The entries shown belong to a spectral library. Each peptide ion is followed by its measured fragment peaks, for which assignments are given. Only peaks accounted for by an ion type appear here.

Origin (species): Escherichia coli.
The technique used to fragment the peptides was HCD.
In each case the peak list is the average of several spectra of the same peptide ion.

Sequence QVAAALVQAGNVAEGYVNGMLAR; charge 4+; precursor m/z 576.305
175.120 252 y1
200.140 244 a2
228.135 261 b2
246.157 235 y2
327.205 211 int AAAL
353.183 186 b4-NH3
359.241 188 y3
424.221 264 b5-NH3
441.247 200 b5
536.320 163 b6-H2O
537.308 188 b6-NH3
547.304 426 y5
644.320 165 y6-NH3
661.346 999 y6
760.416 440 y7
923.472 150 y8
980.500 351 y9
1109.540 245 y10
1180.579 231 y11
Match probability: 99%

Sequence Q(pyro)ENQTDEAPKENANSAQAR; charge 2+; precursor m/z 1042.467
226.156 135 int PK
355.128 128 b3
372.152 196 int ENQ
483.186 274 b4
584.231 285 b5
593.302 158 y11 2+
646.332 125 y6
699.259 129 b6
831.405 255 y8
960.441 198 y9
1033.974 197 precursor-NH3 2+
1185.599 999 y11
1256.628 199 y12
Match probability: 99%